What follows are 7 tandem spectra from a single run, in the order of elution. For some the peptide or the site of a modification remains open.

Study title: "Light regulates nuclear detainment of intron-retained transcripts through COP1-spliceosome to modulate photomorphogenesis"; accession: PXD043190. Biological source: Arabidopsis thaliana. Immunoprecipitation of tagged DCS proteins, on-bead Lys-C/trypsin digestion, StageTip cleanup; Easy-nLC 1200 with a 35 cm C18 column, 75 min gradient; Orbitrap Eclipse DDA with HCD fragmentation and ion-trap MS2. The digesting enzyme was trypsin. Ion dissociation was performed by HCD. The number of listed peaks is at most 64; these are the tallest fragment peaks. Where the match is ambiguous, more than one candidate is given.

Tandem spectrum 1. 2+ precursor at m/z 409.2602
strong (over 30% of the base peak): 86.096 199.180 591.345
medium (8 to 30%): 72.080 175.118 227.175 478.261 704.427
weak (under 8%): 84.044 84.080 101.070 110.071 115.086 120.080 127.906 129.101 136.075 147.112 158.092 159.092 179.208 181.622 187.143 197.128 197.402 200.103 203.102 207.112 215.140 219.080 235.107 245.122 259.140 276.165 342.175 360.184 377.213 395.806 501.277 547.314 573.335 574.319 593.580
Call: IILTTTR [very strong]
Mods: none; Theoretical neutral mass: 816.5069 Da; Share of listed intensity explained: 80%; Order taken from the database: none
Identified fragments: 175.118 (y1) | 276.165 (y2) | 377.213 (y3) | 478.261 (y4) | 591.345 (y5) | 704.427 (y6) | 227.175 (b2) | 158.092 (y1-NH3) | 259.140 (y2-NH3) | 360.184 (y3-NH3) | 573.335 (y5-H2O) | 574.319 (y5-NH3) | 199.180 (a2) | 187.143 (int(LT-CO)) | 197.128 (int(LT-H2O)) | 203.102 (int(TT)) | 215.140 (int(LT)) | 86.096 (immonium L/I)

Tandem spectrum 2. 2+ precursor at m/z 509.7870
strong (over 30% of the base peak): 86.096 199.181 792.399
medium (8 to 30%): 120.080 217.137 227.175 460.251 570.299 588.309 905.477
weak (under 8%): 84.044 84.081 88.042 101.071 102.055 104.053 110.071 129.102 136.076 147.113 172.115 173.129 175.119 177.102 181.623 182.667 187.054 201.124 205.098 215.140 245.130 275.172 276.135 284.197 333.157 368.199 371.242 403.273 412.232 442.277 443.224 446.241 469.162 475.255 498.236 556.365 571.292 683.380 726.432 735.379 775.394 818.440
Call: IIGFQPTSR [very strong]
Mods: none; Theoretical neutral mass: 1017.5607 Da; Share of listed intensity explained: 75%; Order taken from the database: P6-S8
Identified fragments: 175.119 (y1) | 460.251 (y4) | 588.309 (y5) | 735.379 (y6) | 792.399 (y7) | 905.477 (y8) | 227.175 (b2) | 284.197 (b3) | 443.224 (y4-NH3) | 570.299 (y5-H2O) | 199.181 (a2) | 177.102 (int(GF-CO)) | 205.098 (int(GF)) | 276.135 (int(FQ)) | 333.157 (int(GFQ)) | 446.241 (int(IGFQ)) | 84.044 (immonium Q-NH3) | 86.096 (immonium L/I) | 101.071 (immonium Q) | 120.080 (immonium F)

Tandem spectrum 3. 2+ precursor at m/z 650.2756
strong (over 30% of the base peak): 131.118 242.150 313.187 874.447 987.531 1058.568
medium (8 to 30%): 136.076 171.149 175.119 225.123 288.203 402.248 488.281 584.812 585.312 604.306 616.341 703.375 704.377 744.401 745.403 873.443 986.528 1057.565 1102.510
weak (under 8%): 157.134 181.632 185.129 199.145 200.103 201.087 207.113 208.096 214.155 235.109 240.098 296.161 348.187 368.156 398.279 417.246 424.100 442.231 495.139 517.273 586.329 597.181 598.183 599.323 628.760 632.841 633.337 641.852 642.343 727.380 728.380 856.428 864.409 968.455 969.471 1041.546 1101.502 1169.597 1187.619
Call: no peptide assigned
A peptide near this m/z would explain some peaks: LQALEQQAELR (2+), giving 175.119 (y1) | 242.150 (b2) | 288.203 (y2) | 313.187 (b3) | 417.246 (y3) | 488.281 (y4) | 616.341 (y5) | 744.401 (y6) | 873.443 (y7) | 986.528 (y8) | 1057.565 (y9)

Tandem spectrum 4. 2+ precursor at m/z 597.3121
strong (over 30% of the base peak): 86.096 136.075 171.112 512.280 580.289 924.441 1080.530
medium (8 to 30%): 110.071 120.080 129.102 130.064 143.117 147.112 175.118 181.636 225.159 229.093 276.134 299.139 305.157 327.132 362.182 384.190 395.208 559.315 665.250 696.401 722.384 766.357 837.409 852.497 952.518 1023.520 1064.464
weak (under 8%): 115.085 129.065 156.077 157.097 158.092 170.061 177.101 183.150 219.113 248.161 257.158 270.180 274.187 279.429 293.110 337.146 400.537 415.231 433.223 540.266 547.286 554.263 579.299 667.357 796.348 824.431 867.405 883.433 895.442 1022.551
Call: LGVSDYNNALK [strong]
Mods: none; Theoretical neutral mass: 1192.6088 Da; Share of listed intensity explained: 46%; Order taken from the database: N7-L10
Identified fragments: 147.112 (y1) | 559.315 (y5) | 722.384 (y6) | 837.409 (y7) | 924.441 (y8) | 1023.520 (y9) | 1080.530 (y10) | 171.112 (b2) | 270.180 (b3) | 129.102 (y1-H2O) | 143.117 (a2) | 157.097 (int(GV)) | 229.093 (int(NN)) | 86.096 (immonium L/I) | 136.075 (immonium Y)

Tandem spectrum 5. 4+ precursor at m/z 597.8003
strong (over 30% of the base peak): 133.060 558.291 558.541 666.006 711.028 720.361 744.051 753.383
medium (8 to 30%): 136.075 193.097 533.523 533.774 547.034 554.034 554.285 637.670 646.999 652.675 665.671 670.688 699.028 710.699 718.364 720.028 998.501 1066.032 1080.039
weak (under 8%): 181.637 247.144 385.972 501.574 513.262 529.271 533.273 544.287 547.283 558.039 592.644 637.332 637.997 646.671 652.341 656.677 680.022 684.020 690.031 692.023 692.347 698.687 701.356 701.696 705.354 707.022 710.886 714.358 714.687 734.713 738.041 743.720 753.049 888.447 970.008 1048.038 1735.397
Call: unknown

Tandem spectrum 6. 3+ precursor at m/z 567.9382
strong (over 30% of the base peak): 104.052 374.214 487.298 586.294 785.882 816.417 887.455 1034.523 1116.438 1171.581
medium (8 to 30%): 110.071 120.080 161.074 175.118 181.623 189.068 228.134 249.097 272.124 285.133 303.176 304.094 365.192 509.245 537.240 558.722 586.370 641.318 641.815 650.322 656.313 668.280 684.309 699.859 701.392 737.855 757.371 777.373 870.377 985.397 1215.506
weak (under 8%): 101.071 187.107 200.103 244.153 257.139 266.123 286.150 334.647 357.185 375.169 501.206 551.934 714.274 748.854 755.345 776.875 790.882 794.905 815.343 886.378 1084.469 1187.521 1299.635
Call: no confident match

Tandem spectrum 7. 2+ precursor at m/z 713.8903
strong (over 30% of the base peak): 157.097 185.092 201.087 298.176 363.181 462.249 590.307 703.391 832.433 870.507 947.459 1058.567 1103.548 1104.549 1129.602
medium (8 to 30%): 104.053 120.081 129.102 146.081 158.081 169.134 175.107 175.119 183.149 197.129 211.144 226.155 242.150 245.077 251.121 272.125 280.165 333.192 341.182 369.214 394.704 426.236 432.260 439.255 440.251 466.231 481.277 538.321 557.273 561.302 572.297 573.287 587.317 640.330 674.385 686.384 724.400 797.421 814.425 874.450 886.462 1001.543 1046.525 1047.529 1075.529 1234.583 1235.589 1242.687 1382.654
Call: no peptide assigned